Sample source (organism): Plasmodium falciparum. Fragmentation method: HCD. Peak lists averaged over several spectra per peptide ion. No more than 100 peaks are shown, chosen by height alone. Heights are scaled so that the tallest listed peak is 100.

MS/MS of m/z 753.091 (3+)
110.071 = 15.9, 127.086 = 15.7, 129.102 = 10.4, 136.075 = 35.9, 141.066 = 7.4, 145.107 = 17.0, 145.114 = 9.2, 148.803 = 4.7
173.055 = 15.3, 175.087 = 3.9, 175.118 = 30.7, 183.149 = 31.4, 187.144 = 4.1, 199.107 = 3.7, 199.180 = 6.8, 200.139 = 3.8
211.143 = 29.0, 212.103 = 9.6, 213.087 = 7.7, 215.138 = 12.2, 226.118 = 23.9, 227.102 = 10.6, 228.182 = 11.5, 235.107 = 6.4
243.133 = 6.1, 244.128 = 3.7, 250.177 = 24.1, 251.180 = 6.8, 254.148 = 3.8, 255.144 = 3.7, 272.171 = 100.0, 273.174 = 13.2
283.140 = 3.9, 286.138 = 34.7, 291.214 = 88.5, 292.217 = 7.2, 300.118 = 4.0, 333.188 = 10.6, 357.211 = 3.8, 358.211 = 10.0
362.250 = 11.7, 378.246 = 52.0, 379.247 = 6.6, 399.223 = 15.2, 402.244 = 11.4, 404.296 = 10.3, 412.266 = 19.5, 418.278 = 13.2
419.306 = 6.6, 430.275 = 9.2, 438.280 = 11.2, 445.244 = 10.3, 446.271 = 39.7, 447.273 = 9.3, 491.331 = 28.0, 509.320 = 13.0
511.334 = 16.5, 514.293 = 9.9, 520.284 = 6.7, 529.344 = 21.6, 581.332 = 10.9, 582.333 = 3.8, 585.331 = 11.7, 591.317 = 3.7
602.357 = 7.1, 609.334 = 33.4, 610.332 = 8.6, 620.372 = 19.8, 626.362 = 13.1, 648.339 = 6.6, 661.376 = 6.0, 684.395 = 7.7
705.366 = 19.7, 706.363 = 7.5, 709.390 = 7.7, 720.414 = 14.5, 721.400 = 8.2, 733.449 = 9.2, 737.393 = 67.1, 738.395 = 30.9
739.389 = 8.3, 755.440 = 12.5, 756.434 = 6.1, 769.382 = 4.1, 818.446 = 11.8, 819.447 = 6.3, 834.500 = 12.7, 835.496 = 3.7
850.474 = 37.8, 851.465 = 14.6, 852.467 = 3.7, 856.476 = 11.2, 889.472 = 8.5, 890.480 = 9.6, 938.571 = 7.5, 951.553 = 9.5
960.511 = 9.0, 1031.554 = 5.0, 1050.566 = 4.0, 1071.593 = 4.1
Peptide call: [+144.1021]-STLYQIPLFSETLELSK[+144.1021] (99%)
Mods: an iTRAQ 4-plex tag on the N-terminus and an iTRAQ 4-plex tag on K17; Chemical formula: C99[13C]6H169N21[15N]2O31; Backbone bonds with an ion: 12 of 16; Residues whose order the peaks leave open: S1-T2, P7-F9, S10-E11
Marked peaks:
| m/z | ion |
|---|---|
| 291.21 | y1 |
| 737.39 | b5 |
| 378.25 | y2 |
| 446.27 | b3 |
| 850.47 | b6 |
| 136.08 | imm. Y |
| 609.33 | b4 |
| 738.40 | b5 isotope |
| 491.33 | y3 |
| 620.37 | y4 |
| 145.11 | whole tag |
| 851.47 | b6 isotope |
| 418.28 | a3 |
| 834.50 | y6 |
| 581.33 | a4 |
| 333.19 | b2 |
| 445.24 | int PLFS |
| 358.21 | int PLF |
| 447.27 | b3 isotope |
| 733.45 | y5 |
| 610.33 | b4 isotope |
| 739.39 | b5 2nd isotope |
| 709.39 | a5 |
| 292.22 | y1 isotope |
| 602.36 | y4-H2O |
| 379.25 | y2 isotope |
| 1050.57 | y8 |
| 582.33 | a4 isotope |
| 852.47 | b6 2nd isotope |
| 835.50 | y6 isotope |